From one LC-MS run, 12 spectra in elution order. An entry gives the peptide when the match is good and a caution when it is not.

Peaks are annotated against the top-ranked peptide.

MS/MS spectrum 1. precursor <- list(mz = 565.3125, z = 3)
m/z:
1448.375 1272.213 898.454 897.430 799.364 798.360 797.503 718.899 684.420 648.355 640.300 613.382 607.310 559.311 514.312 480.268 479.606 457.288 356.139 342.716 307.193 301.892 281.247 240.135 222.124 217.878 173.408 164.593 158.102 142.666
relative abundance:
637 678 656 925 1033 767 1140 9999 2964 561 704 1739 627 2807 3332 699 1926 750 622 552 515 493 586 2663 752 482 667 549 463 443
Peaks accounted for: b2-H2O (240.135) | y6++ (307.193) | y7++ (342.716) | y4 (457.288) | y5 (514.312) | precursor-H2O+++ (559.311) | y6 (613.382) | int(PQ[+0.9840]QGQ[+0.9840]V) (640.300) | y7 (684.420) | y14++ (718.899) | y8 (797.503) | b7 (798.360) | b8 (897.430)
Call: EKPQ[+0.9840]QGQ[+0.9840]VLAVGPGKR
Confidence: very low
Close rivals: EKPQQ[+0.9840]GQ[+0.9840]VLAVGPGKR, very low; EKPQ[+0.9840]Q[+0.9840]GQVLAVGPGKR, very low
Same sequence; the site is what is uncertain.
Taxon: Ferrimicrobium acidiphilum

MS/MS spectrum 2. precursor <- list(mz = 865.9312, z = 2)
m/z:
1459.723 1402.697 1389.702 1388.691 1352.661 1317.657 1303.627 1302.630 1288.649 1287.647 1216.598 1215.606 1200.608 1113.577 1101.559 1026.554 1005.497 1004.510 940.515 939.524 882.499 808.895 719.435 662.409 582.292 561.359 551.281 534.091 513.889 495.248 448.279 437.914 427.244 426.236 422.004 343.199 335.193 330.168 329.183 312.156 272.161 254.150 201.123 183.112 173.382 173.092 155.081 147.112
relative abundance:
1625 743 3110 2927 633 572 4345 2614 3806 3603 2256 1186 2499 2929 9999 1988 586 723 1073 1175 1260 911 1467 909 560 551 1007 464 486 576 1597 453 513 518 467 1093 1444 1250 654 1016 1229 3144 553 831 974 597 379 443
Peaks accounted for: b2-H2O (183.112) | b2 (201.123) | b3-NH3 (312.156) | b3 (329.183) | int(ESI) (330.168) | y10++ (551.281) | y9 (1004.510) | y10 (1101.559) | y11 (1216.598) | y12 (1303.627) | y13 (1402.697)
Call: VTQVSN[+0.9840]PSGDLQESIR
Confidence: low
Close rivals: VTQ[+0.9840]VSNPSGDLQESIR, very low
Same sequence; the site is what is uncertain.
Taxon: Ferrimicrobium acidiphilum

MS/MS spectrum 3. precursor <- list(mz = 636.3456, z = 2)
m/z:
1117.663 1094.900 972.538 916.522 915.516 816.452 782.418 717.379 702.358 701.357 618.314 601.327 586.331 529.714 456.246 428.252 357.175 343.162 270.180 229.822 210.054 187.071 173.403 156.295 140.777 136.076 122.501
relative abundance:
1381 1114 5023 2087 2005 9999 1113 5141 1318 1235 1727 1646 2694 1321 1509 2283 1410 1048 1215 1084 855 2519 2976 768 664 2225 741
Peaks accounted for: b2 (187.071) | int(LGV) (270.180) | int(NN[+0.9840]L) (343.162) | b4 (357.175) | a5 (428.252) | b5 (456.246) | y5 (618.314) | y6 (717.379) | y7 (816.452) | y8 (915.516) | y8 13C (916.522) | y9 (972.538)
Call: GELGVVVNN[+0.9840]LQ[+0.9840]K
Confidence: very low
Close rivals: GELGVVVN[+0.9840]NLQ[+0.9840]K, very low; GELGVVVN[+0.9840]N[+0.9840]LQK, very low
Same sequence; the site is what is uncertain.
Taxon: Ferrimicrobium acidiphilum

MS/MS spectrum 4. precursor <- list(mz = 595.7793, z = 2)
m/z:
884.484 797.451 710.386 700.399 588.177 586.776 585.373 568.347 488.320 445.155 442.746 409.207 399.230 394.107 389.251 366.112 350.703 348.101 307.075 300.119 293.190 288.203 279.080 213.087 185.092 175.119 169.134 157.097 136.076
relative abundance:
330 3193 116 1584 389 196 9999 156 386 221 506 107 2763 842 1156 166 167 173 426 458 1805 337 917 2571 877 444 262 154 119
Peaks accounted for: imm(Y) (136.076) | int(SP-CO) (157.097) | y1 (175.119) | int(SP) (185.092) | int(PD) (213.087) | a2 (279.080) | y2 (288.203) | y5++ (293.190) | int(SPD) (300.119) | b2 (307.075) | y6++ (350.703) | a3 (366.112) | y3 (389.251) | b3 (394.107) | y7++ (399.230) | int(PDPV) (409.207) | y8++ (442.746) | y4 (488.320) | y5-NH3 (568.347) | y5 (585.373) | precursor-H2O++ (586.776) | b5-H2O (588.177) | y6 (700.399) | y7 (797.451) | y8 (884.484)
Call: C[+39.9949]YSPDPVTIR
Confidence: medium

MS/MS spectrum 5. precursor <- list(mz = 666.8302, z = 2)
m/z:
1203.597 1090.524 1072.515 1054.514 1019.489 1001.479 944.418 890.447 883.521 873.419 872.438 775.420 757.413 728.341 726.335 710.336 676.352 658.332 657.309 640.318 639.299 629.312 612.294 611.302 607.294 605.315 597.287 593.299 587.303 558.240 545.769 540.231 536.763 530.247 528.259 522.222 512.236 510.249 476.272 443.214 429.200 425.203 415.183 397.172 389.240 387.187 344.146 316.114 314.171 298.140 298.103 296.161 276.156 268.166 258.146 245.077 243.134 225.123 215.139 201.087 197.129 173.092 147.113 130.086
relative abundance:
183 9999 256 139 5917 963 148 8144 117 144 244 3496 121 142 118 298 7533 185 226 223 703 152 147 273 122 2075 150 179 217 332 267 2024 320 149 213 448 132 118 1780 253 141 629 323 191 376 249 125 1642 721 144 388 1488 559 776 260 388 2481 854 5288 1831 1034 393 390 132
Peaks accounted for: y1-NH3 (130.086) | y1 (147.113) | int(AE-CO) (173.092) | int(AE) (201.087) | a2 (215.139) | b2-H2O (225.123) | b2 (243.134) | int(EN[+0.9840]) (245.077) | y2-H2O (258.146) | y2 (276.156) | b3-H2O (296.161) | int(AEN[+0.9840]-H2O) (298.103) | b3 (314.171) | int(AEN[+0.9840]) (316.114) | int(EN[+0.9840]V) (344.146) | int(VAES) (387.187) | y3 (389.240) | int(AEN[+0.9840]V) (415.183) | b4-H2O (425.203) | int(LAEN[+0.9840]) (429.200) | b4 (443.214) | y4 (476.272) | y9++ (510.249) | a5 (530.247) | y10-H2O++ (536.763) | b5-H2O (540.231) | y10++ (545.769) | b5 (558.240) | y5-H2O (587.303) | y11-H2O++ (593.299) | y5 (605.315) | a6 (629.312) | b6-H2O (639.299) | b6 (657.309) | y6 (676.352) | b7-H2O (710.336) | b7 (728.341) | y7-H2O (757.413) | y7 (775.420) | y8-H2O (872.438) | y8-NH3 (873.419) | y8 (890.447) | b9 (944.418) | y9-H2O (1001.479) | y9 (1019.489) | y10-H2O (1072.515) | y10 (1090.524)
Call: ELAEN[+0.9840]VAESLEK
Confidence: high
Calculated mass: 1331.6456 Da; Intensity explained: 93%; Taxon: Ferrimicrobium acidiphilum

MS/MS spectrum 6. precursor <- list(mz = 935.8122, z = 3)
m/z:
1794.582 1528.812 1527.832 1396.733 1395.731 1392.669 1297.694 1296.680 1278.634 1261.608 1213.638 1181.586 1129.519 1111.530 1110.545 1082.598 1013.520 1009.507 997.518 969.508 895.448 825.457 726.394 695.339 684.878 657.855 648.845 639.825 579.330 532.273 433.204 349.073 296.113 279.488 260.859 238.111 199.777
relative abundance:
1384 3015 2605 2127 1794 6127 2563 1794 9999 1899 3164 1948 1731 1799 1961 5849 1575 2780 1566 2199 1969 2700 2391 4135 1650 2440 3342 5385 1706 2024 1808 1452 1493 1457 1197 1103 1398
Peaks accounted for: y4 (433.204) | y5 (532.273) | b5 (579.330) | y12++ (639.825) | b12-H2O++ (648.845) | b12++ (657.855) | y6 (695.339) | b6 (726.394) | b7 (825.457) | y8 (895.448) | b9 (969.508) | b19-H2O++ (997.518) | y9 (1009.507) | b10 (1082.598) | y10 (1110.545) | y11 (1181.586) | b11 (1213.638) | y12-NH3 (1261.608) | y12 (1278.634) | b12-H2O (1296.680) | b12-H2O 13C (1297.694) | y13 (1392.669) | b13-H2O (1395.731) | b13-NH3 (1396.733)
Call: VTHQLFVSGLMTVNPATNTVYVNN[+0.9840]GK
Confidence: fairly high
Close rivals: VTHQLFVSGLMTVNPATNTVYVN[+0.9840]NGK, very low
Same sequence; the site is what is uncertain.
Calculated mass: 2804.4167 Da; Intensity explained: 77%; Taxon: Ferrimicrobium acidiphilum

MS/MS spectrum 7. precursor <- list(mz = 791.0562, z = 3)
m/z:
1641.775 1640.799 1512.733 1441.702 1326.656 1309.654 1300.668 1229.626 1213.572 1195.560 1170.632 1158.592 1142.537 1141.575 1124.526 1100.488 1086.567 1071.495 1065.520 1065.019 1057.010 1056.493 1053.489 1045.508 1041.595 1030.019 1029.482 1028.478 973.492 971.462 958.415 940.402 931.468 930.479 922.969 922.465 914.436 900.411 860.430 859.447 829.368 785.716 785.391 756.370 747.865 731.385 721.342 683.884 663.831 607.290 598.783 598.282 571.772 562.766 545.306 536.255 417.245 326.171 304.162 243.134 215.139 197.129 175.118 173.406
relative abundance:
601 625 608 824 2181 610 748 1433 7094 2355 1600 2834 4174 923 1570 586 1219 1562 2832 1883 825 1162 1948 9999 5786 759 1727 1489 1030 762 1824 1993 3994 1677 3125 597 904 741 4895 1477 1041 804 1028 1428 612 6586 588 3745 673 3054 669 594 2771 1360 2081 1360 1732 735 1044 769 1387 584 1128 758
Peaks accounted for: y1 (175.118) | a2 (215.139) | b2 (243.134) | y2 (304.162) | y3 (417.245) | b9++ (536.255) | y4 (545.306) | b10-H2O++ (562.766) | b10++ (571.772) | b11-H2O++ (598.282) | b11-NH3++ (598.783) | b11++ (607.290) | b12++ (663.831) | y5 (731.385) | b14-NH3++ (747.865) | b14++ (756.370) | precursor-NH3+++ (785.391) | b7 (829.368) | y6 (860.430) | y7-NH3 (914.436) | y7 (931.468) | b8-H2O (940.402) | b8 (958.415) | y8-NH3 (1028.478) | y8-NH3 13C (1029.482) | y8 (1045.508) | b9-H2O (1053.489) | y18-NH3++ (1056.493) | y18++ (1065.019) | y18++ 13C (1065.520) | b9 (1071.495) | b10-H2O (1124.526) | y9-NH3 (1141.575) | b10 (1142.537) | y9 (1158.592) | b11-H2O (1195.560) | b11 (1213.572) | y10 (1229.626) | y11 (1300.668) | b12 (1326.656) | b15 (1640.799)
Call: ELADDREELAALNAQ[+0.9840]WQLER
Confidence: high
Calculated mass: 2370.1452 Da; Intensity explained: 75%; Taxon: Ferrimicrobium acidiphilum

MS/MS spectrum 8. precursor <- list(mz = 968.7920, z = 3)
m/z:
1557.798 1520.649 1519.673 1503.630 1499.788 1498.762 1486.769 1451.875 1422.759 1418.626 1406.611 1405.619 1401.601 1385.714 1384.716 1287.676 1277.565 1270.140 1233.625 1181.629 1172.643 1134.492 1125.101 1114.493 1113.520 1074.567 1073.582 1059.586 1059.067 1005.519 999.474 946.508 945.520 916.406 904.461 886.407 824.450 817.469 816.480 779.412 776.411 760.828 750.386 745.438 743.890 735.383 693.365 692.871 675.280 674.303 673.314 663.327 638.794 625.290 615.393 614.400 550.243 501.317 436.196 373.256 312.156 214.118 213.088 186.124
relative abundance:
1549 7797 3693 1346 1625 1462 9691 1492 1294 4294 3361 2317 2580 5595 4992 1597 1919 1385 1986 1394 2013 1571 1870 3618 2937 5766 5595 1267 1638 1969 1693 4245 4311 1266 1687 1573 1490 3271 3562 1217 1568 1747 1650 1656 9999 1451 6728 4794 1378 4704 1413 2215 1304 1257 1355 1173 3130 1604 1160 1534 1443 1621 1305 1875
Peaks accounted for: int(PDV) (312.156) | y3 (373.256) | y4 (501.317) | y5 (614.400) | b5 (674.303) | y12++ (692.871) | y6 (745.438) | b12++ (760.828) | y7 (816.480) | b15++ (916.406) | y8 (945.520) | b8 (999.474) | y9 (1073.582) | b9 (1114.493) | y10 (1172.643) | b10 (1277.565) | y11 (1287.676) | y12 (1384.716) | y12 13C (1385.714) | b11 (1406.611) | y13 (1498.762) | b12-NH3 (1503.630) | b12 (1520.649)
Call: FFNHQPDLN[+0.9840]YENPDVQEAMLQVVR
Confidence: fairly high
Close rivals: FFNHQPDLNYEN[+0.9840]PDVQEAMLQVVR, very low
Same sequence; the site is what is uncertain.
Calculated mass: 2903.3548 Da; Intensity explained: 40%; Taxon: Ferrimicrobium acidiphilum

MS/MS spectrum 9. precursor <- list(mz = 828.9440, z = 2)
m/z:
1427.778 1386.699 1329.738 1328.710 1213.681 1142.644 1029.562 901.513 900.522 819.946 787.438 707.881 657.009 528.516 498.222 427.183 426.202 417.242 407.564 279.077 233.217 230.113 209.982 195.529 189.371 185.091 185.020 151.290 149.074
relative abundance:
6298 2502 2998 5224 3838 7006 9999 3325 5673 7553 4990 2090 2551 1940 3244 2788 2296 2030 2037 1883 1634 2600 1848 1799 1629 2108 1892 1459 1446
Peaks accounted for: b2 (230.113) | y3 (417.242) | b4-H2O (426.202) | b4-NH3 (427.183) | b5-NH3 (498.222) | y6 (787.438) | precursor-H2O++ (819.946) | y7 (900.522) | y8 (1029.562) | y9 (1142.644) | y10 (1213.681) | y11 (1328.710) | y12 (1427.778)
Call: QTVDALQ[+0.9840]LEIQELR
Confidence: high
Calculated mass: 1655.8730 Da; Intensity explained: 66%; Taxon: Ferrimicrobium acidiphilum

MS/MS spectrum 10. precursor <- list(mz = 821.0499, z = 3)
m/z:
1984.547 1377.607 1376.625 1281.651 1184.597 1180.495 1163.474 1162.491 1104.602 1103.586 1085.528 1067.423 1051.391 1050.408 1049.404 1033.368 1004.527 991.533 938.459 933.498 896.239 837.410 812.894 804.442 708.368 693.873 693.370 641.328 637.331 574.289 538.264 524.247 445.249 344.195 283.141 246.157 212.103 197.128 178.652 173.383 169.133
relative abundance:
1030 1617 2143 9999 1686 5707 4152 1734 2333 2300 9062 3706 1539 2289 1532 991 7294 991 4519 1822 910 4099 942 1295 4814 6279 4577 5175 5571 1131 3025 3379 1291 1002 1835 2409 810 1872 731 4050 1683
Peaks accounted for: int(PV-CO) (169.133) | int(PV) (197.128) | y2 (246.157) | int(PVF) (344.195) | y4 (524.247) | int(PVFTE) (574.289) | y5 (637.331) | y11++ (641.328) | y6 (708.368) | y7 (837.410) | y8 (938.459) | b10-H2O (1049.404) | y9 (1085.528) | b11-H2O (1162.491) | b11-NH3 (1163.474) | b11 (1180.495) | y10 (1184.597) | y11 (1281.651) | b13 (1376.625)
Call: SMGNFGQ[+0.9840]NTEIPVFTEALYDAR
Confidence: very low
Close rivals: SMGNFGQN[+0.9840]TEIPVFTEALYDAR, very low; SMGN[+0.9840]FGQNTEIPVFTEALYDAR, very low
Same sequence; the site is what is uncertain.
Taxon: Ferrimicrobium acidiphilum

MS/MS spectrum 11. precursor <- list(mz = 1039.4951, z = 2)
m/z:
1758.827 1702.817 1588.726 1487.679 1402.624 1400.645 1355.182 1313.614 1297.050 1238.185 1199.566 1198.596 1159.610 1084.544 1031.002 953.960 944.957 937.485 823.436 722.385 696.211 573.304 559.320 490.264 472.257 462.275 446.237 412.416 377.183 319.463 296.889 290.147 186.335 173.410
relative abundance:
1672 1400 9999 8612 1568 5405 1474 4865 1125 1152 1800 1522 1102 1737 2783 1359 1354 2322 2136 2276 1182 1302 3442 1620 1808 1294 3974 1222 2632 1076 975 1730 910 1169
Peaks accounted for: y2 (290.147) | b4 (377.183) | y4 (446.237) | a5 (462.275) | b5-H2O (472.257) | b5 (490.264) | y5 (559.320) | b6-H2O (573.304) | y6 (722.385) | y7 (823.436) | y9 (1084.544) | y10 (1199.566) | y11 (1313.614) | y12 (1400.645) | y13 (1487.679) | y14 (1588.726) | y16 (1758.827)
Call: ATFGLTSSNN[+0.9840]FNTYLGVDR
Confidence: low
Close rivals: ATFGLTSSN[+0.9840]NFNTYLGVDR, low
Same sequence; the site is what is uncertain.
Taxon: Ferrimicrobium acidiphilum

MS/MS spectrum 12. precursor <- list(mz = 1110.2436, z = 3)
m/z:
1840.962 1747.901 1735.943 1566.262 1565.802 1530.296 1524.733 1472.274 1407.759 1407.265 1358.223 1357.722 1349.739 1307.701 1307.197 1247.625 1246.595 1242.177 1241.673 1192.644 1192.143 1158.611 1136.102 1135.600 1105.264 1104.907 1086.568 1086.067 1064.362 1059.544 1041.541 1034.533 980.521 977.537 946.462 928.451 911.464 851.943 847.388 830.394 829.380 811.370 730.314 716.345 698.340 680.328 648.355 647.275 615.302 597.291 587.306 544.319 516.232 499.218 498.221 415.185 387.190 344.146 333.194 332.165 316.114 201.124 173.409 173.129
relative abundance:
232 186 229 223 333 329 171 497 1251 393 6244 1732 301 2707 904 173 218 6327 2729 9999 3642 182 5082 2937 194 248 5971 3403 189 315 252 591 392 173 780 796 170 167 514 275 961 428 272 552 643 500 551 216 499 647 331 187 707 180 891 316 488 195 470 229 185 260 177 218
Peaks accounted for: a2 (173.129) | b2 (201.124) | int(ADE) (316.114) | int(VTM) (332.165) | y2 (333.194) | int(DEV) (344.146) | b4 (387.190) | int(ADEV) (415.185) | b5-H2O (498.221) | b5 (516.232) | a6 (587.306) | b6-H2O (597.291) | b6 (615.302) | y5 (648.355) | b7-H2O (698.340) | b7 (716.345) | b8-H2O (829.380) | b8 (847.388) | b9-H2O (928.451) | b9 (946.462) | y9 (1034.533) | b10-H2O (1041.541) | b10 (1059.544) | y20++ (1086.067) | y20++ 13C (1086.568) | y21++ (1135.600) | y21++ 13C (1136.102) | b11 (1158.611) | y22++ (1192.143) | y22++ 13C (1192.644) | y23++ (1241.673) | y23++ 13C (1242.177) | y24++ (1307.197) | y24++ 13C (1307.701) | y25++ (1357.722) | y26++ (1407.265) | y26++ 13C (1407.759)
Call: SIADEVTMVIVPDLVTAATRPDGTIDLAMWK
Confidence: fairly high
Calculated mass: 3327.7095 Da; Intensity explained: 82%; Taxon: Ferrimicrobium acidiphilum; Specificity: one end was not made by the enzyme

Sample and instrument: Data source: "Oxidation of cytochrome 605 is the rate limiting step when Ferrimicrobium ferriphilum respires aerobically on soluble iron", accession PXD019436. The sample was sourced from Ferrimicrobium acidiphilum DSM 19497. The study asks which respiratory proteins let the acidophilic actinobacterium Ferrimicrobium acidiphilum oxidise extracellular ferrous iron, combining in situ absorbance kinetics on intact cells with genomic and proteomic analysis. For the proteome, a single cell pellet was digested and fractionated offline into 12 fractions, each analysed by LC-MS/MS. The digesting enzyme was trypsin. Fragmentation was carried out by HCD, with Orbitrap Fusion as the instrument.